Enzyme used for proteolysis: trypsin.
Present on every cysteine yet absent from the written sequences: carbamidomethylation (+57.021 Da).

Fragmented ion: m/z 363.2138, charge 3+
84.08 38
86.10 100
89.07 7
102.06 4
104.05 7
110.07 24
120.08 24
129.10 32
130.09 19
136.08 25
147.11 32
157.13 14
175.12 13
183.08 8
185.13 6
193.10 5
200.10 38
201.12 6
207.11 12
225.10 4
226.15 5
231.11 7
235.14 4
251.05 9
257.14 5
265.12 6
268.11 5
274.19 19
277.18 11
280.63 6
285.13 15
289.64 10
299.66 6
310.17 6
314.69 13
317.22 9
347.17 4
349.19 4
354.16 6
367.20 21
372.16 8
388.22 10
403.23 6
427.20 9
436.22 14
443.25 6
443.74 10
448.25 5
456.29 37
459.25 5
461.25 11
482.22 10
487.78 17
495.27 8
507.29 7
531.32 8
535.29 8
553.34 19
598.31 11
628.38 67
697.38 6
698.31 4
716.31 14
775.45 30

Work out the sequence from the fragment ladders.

Precursor m/z 363.2138, charge 3+, neutral mass 1086.620 Da.

We read the y series from the C-terminus, starting from water plus a proton (19.018):
y1 175.12: +156.10 = R
y2 274.19: +99.07 = V
y3 403.23: +129.04 = E
y4 531.32: +128.09 = K
y5 628.38: +97.06 = P
y6 775.45: +147.07 = F
Difference between MH+ and the last y ion: 312.18 = a gap (residues unknown)

Combined: [gap 312.18]FPKEVR. These steps give only the mass of each gap.

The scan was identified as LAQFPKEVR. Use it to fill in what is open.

Gap 312.18 -> LAQ (312.180)
The peptide's calculated mass is 1086.619 Da.

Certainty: 99%
Peak annotations:
84.08,immonium K-NH3
86.10,immonium L/I
102.06,immonium E
120.08,immonium F
157.13,a2
175.12,y1
185.13,b2
274.19,y2
314.69,y5(2+)
347.17,internal AQF
388.22,y6(2+)
403.23,y3
443.25,y7-H2O(2+)
443.74,y7-NH3(2+)
448.25,b8-H2O(2+)
487.78,y8(2+)
531.32,y4
628.38,y5
775.45,y6